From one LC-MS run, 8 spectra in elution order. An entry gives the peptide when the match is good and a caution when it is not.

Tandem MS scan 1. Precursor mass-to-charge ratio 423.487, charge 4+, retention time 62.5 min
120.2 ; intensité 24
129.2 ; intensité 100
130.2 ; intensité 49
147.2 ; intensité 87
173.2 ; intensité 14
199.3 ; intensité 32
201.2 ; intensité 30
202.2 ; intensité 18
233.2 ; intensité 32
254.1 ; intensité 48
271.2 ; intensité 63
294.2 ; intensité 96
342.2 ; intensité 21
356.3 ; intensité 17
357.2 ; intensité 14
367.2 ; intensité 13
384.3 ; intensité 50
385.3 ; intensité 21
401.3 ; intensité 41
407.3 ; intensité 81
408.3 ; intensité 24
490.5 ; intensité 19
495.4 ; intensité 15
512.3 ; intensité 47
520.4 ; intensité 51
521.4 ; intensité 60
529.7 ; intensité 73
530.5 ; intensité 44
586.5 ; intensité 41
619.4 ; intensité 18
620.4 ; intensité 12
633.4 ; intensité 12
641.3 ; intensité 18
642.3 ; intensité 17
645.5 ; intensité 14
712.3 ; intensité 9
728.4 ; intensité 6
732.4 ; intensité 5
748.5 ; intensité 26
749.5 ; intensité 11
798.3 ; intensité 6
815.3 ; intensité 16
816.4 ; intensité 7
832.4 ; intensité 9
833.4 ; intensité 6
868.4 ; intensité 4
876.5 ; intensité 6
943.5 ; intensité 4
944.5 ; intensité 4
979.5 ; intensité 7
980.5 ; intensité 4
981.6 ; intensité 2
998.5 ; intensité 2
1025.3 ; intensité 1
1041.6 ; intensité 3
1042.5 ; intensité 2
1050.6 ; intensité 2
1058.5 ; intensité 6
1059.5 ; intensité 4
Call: NRLQEACKDILLFK [0.99]
PTMs: none
Measured neutral mass: 1689.919 Da
Order not fixed by the main ion series: N1-R2
Marked peaks: 120.2: immonium F | 129.2: y1-H2O | 147.2: y1 | 254.1: b2-NH3 | 271.2: b2 | 294.2: y2 | 356.3: a3 | 367.2: b3-NH3 | 384.3: b3 | 407.3: y3 | 490.5: y8^2 | 512.3: b4 | 520.4: y4 | 529.7: b9^2 | 586.5: b10^2 | 633.4: y5 | 641.3: b5 | 645.5: y11-H2O^2 | 712.3: b6 | 748.5: y6 | 749.5: y6 13C | 798.3: b7-NH3 | 815.3: b7 | 816.4: b7 13C | 876.5: y7 | 943.5: b8 | 979.5: y8 | 980.5: y8 13C | 1041.6: b9-NH3 | 1042.5: b9-NH3 13C | 1050.6: y9 | 1058.5: b9 | 1059.5: b9 13C

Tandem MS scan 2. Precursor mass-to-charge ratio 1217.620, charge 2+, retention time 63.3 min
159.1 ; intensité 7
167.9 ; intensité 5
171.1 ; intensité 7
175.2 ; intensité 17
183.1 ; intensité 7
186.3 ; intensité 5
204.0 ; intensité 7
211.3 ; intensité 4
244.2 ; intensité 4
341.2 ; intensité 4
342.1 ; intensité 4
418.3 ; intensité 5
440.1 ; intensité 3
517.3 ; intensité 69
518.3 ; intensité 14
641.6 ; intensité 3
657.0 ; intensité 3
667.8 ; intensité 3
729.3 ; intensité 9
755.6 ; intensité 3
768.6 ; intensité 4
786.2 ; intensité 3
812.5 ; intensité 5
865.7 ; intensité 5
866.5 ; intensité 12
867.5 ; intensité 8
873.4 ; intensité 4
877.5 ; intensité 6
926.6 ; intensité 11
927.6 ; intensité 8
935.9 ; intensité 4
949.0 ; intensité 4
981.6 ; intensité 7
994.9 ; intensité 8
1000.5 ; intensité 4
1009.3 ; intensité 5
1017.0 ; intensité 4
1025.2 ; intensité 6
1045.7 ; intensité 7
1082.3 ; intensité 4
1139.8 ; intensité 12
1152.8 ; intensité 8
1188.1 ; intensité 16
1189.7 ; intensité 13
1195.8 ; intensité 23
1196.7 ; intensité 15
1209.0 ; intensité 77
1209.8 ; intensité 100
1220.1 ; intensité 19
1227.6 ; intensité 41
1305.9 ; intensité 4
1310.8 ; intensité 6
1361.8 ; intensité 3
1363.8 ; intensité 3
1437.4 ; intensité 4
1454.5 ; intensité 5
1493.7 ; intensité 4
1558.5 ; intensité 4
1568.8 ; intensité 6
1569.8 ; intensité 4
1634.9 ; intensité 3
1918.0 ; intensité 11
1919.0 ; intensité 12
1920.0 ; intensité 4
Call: NATMLYTASQAFLRHPDVAATR [0.90]
PTMs: none
Measured neutral mass: 2433.225 Da
Order not fixed by the main ion series: N1-A2, T3-H15, P16-D17, V18-T21
Marked peaks: 175.2: y1 | 186.3: b2 | 517.3: y5 | 518.3: y5 13C | 729.3: y7 | 866.5: y8 or b8 | 1209.0: parent-H2O^2 | 1918.0: b17 | 1919.0: b17 13C

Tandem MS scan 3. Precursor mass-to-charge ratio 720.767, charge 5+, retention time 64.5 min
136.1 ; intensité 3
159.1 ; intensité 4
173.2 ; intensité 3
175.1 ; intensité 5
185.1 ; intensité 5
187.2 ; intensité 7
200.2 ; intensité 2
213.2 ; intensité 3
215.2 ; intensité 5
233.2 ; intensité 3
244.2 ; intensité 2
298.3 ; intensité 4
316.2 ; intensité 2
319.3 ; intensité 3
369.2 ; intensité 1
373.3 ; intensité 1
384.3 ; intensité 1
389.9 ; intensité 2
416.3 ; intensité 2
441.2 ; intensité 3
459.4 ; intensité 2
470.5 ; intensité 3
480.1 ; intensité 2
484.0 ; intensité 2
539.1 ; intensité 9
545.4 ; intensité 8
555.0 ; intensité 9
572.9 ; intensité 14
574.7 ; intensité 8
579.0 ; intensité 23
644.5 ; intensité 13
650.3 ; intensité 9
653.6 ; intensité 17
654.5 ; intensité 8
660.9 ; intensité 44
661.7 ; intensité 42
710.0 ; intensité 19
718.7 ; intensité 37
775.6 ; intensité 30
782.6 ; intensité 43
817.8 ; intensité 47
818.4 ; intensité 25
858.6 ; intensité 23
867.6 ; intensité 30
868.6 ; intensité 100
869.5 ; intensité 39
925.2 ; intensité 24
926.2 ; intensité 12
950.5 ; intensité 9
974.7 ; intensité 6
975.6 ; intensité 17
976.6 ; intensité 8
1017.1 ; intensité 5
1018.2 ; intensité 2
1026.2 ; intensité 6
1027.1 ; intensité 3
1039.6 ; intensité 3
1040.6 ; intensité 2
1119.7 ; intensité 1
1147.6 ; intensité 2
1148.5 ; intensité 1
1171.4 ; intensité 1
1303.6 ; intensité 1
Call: IIRQEEGLHAGTMLTTLTAQDPDRYMQQNIR [0.90]
PTMs: none
Measured neutral mass: 3598.799 Da
Order not fixed by the main ion series: I1-L8, G11-T12, M13-L14, T18-A19, Q20-D21, P22-D23, R24-I30
Marked peaks: 136.1: immonium Y | 175.1: y1 | 470.5: b8^2 | 539.1: b9^2 | 555.0: y8^2 | 653.6: b12^2 | 660.9: y10^2 | 718.7: y11^2 or b13^2 | 775.6: b14^2 | 782.6: y12^2 | 817.8: y13^2 or b15-NH3^2 | 867.6: b16-H2O^2 | 868.6: y14^2 | 925.2: y15^2 | 974.7: b18-H2O^2 | 975.6: y16^2 | 1017.1: y17-H2O^2 | 1026.2: y17^2 | 1147.6: b10 | 1148.5: b10 13C

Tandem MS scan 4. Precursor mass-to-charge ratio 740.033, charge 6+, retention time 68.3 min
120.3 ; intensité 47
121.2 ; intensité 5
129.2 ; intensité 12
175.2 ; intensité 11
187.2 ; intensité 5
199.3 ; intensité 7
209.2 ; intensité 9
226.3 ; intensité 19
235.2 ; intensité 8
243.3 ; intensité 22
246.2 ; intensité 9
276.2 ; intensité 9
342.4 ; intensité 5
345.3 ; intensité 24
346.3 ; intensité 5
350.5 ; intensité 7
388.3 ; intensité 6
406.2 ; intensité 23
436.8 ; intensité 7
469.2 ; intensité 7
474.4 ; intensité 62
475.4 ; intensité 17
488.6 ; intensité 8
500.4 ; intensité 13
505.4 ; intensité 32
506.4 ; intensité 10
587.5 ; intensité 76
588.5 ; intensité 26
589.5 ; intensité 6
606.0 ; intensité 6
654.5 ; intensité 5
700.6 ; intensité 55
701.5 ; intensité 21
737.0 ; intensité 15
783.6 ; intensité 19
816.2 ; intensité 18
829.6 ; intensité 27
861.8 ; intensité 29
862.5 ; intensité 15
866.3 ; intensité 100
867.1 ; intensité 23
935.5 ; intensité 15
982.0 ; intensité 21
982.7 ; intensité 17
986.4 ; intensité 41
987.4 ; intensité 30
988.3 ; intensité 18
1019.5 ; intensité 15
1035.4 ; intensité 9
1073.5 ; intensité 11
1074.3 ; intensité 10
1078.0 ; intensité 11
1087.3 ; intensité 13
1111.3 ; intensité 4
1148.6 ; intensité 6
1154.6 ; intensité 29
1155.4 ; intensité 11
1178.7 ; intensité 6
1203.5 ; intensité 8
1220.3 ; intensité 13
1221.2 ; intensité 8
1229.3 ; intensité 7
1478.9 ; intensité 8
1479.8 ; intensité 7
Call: NKYVPQQDALEDRIMEFHHSHVGQTPAESDFQLLEVAR [0.90]
PTMs: none
Measured neutral mass: 4434.154 Da
Order not fixed by the main ion series: N1-K2, P5-H18, H19-S20, H21-E28, S29-D30
Marked peaks: 120.3: immonium F | 175.2: y1 | 226.3: b2-NH3 | 243.3: b2 | 246.2: y2 | 345.3: y3 | 388.3: b3-H2O | 406.2: b3 | 474.4: y4 | 475.4: y4 13C | 488.6: y8^2 | 505.4: b4 | 506.4: b4 13C | 587.5: y5 | 588.5: y5 13C | 700.6: y6 | 1087.3: b28^3 | 1111.3: y20^2 | 1154.6: b30^3 | 1203.5: b31^3 | 1220.3: b20^2

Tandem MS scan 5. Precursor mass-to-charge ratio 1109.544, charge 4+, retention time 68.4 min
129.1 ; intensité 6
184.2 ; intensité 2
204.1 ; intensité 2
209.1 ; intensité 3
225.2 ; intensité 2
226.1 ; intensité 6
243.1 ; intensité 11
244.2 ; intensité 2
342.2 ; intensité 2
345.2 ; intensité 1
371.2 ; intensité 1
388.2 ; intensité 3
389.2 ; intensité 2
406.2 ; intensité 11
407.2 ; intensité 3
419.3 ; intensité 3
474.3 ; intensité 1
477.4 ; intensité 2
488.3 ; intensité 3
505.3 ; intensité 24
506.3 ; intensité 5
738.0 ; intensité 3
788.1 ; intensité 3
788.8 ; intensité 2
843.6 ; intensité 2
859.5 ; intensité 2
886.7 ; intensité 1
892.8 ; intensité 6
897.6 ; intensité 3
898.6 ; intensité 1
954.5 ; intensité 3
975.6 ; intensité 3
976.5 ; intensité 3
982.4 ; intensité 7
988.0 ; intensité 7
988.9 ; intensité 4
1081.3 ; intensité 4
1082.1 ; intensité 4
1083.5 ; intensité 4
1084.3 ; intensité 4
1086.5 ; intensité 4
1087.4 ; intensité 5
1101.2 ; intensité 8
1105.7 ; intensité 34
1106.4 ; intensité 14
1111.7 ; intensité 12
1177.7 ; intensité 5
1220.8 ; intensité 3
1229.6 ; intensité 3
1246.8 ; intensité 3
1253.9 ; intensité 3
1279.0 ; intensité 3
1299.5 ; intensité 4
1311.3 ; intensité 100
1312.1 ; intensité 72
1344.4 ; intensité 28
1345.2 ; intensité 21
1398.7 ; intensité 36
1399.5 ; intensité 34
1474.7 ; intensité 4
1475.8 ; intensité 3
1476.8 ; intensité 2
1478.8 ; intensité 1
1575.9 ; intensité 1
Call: NKYVPQQDALEDRIMEFHHSHVGQTPAESDFQLLEVAR [0.90]
PTMs: none
Measured neutral mass: 4434.147 Da
Order not fixed by the main ion series: N1-K2, P5-Q24, P26-E28, S29-D30, F31-L34, E35-R38
Marked peaks: 225.2: b2-H2O | 226.1: b2-NH3 | 243.1: b2 | 388.2: b3-H2O | 406.2: b3 | 407.2: b3 13C | 474.3: y4 | 505.3: b4 | 506.3: b4 13C | 738.0: y13^2 | 975.6: y8 | 1177.7: y10 | 1311.3: y34^3 | 1344.4: y35^3 | 1398.7: y36^3 | 1474.7: y13 | 1475.8: y13 13C | 1575.9: y14

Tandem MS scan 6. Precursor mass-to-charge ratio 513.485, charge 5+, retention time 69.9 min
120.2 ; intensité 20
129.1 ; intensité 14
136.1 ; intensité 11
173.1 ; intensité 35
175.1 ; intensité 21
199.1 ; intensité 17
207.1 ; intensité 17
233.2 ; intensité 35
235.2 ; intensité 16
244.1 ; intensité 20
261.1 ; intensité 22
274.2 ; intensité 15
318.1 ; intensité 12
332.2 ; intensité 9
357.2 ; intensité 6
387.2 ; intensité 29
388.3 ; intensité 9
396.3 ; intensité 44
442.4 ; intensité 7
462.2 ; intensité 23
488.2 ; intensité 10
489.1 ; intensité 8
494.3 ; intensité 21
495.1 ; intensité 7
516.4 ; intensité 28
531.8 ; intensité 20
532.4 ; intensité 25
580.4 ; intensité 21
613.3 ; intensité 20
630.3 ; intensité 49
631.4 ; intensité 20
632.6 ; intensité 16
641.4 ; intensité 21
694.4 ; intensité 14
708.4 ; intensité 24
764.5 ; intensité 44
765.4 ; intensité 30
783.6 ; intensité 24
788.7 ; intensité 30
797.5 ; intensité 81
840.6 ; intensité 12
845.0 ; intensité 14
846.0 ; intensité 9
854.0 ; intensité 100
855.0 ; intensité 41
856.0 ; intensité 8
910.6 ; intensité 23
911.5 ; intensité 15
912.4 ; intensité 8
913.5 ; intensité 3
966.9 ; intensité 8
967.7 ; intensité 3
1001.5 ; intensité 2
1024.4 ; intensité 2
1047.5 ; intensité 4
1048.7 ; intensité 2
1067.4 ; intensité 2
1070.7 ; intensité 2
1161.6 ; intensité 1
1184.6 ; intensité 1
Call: KKDLFQDLMADVVFGVPSVIVSR [0.40]
Measured neutral mass: 2562.389 Da
Marked peaks: 120.2: immonium F | 129.1: b2^2 | 175.1: y1 | 244.1: y2-H2O | 580.4: y11^2 | 630.3: y12^2 | 788.7: y15^2 | 797.5: b22^3 | 845.0: y16^2 | 966.9: y18^2

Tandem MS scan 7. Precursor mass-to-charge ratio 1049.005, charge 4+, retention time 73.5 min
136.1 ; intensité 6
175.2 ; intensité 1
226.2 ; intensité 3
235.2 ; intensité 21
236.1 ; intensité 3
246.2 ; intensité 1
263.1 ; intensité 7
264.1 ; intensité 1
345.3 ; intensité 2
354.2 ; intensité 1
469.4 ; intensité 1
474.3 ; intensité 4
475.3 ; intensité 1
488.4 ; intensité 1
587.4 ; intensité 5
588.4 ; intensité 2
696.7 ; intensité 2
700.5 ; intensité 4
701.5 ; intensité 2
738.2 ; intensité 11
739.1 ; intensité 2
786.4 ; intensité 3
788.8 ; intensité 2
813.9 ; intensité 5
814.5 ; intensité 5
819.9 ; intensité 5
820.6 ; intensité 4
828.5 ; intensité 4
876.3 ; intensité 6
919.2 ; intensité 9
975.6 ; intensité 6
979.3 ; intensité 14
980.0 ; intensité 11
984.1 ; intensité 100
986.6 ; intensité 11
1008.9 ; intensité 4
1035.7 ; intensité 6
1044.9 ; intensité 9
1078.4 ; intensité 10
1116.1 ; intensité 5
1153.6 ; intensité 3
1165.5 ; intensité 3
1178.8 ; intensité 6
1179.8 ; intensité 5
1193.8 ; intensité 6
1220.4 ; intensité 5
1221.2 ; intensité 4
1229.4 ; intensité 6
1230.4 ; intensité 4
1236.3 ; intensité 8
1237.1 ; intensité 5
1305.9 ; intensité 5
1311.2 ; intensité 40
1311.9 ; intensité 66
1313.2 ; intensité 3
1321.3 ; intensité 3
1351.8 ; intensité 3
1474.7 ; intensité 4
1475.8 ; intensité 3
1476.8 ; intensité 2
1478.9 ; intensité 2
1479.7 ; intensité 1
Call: YVPQQDALEDRIMEFHHSHVGQTPAESDFQLLEVAR [0.90]
PTMs: none
Measured neutral mass: 4191.991 Da
Order not fixed by the main ion series: Y1-V2, P3-T23, P24-D28, A35-R36
Marked peaks: 235.2: a2 | 246.2: y2 | 263.1: b2 | 345.3: y3 | 474.3: y4 | 475.3: y4 13C | 587.4: y5 | 588.4: y5 13C | 700.5: y6 | 701.5: y6 13C | 738.2: y13^2 | 828.5: y7 | 975.6: y8 | 1311.2: y34^3 | 1474.7: y13 | 1475.8: y13 13C

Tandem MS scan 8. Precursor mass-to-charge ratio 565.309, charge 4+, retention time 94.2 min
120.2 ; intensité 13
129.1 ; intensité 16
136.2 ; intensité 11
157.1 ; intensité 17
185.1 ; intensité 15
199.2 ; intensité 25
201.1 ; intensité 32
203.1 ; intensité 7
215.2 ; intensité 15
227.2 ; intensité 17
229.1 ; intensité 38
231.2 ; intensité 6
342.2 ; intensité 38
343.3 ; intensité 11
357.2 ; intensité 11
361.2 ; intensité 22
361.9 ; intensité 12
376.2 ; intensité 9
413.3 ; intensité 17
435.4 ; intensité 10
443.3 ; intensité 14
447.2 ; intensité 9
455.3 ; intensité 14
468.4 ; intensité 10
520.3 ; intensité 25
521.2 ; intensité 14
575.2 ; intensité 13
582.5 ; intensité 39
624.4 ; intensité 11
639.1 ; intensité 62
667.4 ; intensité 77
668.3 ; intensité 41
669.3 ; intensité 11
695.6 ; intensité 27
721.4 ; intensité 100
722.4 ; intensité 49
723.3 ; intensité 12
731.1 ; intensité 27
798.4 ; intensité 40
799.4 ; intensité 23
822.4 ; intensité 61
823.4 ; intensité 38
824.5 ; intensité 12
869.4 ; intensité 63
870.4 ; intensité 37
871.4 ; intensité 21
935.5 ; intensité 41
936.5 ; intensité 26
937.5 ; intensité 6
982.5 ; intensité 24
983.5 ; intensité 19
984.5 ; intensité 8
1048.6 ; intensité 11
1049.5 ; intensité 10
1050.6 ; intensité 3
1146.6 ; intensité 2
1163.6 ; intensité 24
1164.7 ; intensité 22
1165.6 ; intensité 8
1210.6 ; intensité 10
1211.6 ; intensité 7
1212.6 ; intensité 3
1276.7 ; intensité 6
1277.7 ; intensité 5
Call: KEVYFMAIIDILTPYDAKK [0.99]
PTMs: none
Measured neutral mass: 2257.207 Da
Order not fixed by the main ion series: K1-V3, D16-K19
Marked peaks: 120.2: immonium F | 129.1: y1-H2O | 136.2: immonium Y | 231.2: y4^2 | 357.2: b3 | 361.2: y6^2 | 435.4: b7^2 | 443.3: y4-H2O | 468.4: y8^2 | 520.3: b4 | 582.5: y10^2 | 624.4: y5 | 639.1: y11^2 | 667.4: b5 | 668.3: b5 13C | 695.6: y12^2 | 721.4: y6 | 722.4: y6 13C | 731.1: y13^2 | 798.4: b6 | 799.4: b6 13C | 822.4: y7 | 823.4: y7 13C | 869.4: b7 | 870.4: b7 13C | 935.5: y8 | 936.5: y8 13C | 982.5: b8 | 983.5: b8 13C | 1048.6: y9 | 1146.6: y10-NH3 | 1163.6: y10 | 1164.7: y10 13C | 1210.6: b10 | 1211.6: b10 13C | 1276.7: y11 | 1277.7: y11 13C

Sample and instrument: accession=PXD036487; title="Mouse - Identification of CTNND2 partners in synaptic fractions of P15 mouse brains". The analysed material came from Mus musculus. The study seeks binding partners of the synaptic protein CTNND2 (delta-catenin) in developing synapses. Synaptic membrane fractions from postnatal day 15 mouse brains were immunoprecipitated with an anti-CTNND2 antibody or control rabbit IgG, and the bound proteins were identified by LC-MS/MS. The proteins had been digested by trypsin. The fragmentation method was HCD, and the measurements were made on Orbitrap Fusion. Low-resolution MS/MS; allow 0.5 m/z on fragment masses.